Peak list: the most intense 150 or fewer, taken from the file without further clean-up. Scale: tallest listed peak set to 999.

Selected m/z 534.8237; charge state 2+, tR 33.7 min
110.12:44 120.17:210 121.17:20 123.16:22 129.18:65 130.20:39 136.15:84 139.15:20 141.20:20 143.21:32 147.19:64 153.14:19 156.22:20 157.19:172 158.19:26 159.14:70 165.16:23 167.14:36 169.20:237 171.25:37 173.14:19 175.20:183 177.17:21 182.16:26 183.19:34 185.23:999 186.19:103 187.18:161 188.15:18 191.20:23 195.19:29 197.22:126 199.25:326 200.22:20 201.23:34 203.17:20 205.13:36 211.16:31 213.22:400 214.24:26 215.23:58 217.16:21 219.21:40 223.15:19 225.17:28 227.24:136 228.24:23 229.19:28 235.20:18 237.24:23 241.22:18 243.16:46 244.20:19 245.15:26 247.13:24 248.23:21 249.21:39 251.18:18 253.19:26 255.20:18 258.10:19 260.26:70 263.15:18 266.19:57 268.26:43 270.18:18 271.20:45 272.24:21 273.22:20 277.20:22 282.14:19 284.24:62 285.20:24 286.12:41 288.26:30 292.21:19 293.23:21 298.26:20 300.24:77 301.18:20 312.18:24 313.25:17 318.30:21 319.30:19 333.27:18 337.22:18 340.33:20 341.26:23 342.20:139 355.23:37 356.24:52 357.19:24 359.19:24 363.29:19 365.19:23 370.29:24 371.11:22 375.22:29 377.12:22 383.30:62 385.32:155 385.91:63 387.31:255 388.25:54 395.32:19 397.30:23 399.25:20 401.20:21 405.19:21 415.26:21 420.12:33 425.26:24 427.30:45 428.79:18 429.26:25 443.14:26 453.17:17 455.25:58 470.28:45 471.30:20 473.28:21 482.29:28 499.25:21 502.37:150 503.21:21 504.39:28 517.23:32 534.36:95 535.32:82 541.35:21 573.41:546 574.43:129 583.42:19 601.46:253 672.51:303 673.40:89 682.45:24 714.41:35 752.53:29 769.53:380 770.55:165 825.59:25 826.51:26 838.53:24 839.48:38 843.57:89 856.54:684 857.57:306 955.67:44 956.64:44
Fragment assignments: y1 175.20, y2 288.26, y3 387.31, y4 502.37, y5 573.41, y6 672.51, y7 769.53, y7^2 385.32, y8 856.54, y9 955.67, b2 213.22, b3 300.24, b4 397.30, b7 682.45, y1-18 157.19, y2-17 271.20, y3-17 370.29, y7-17 752.53, y8-18 838.53, y8-17 839.48, b2-18 195.19, a2 185.23, y3+i 388.25, y4+i 503.21, y5+i 574.43, y6+i 673.40, y7+i 770.55, y8+i 857.57
Ranked matches:
1. LVSPVADVLR (prob. 99%)
Modifications: none; Theoretical neutral mass: 1067.6339 Da; Error: -1.0 ppm; Matched intensity: 51%; Cleavages seen: 9 of 9; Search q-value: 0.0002; Protein: Zinc finger protein-like 1 homolog (411081, A0A7M7R6X3); Taxon: Apis mellifera; Residues whose order the peaks leave open: none

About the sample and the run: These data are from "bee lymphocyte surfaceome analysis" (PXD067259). The material is from Apis mellifera. Experimental condition: material: hemocytes; extract: cell-surface tryptic shaving peptides. The protein sample was treated with trypsin for digestion. Spectra from Orbitrap Exploris 240, fragmentation method HCD. Fragment masses are of low resolution, good to about 0.5 m/z.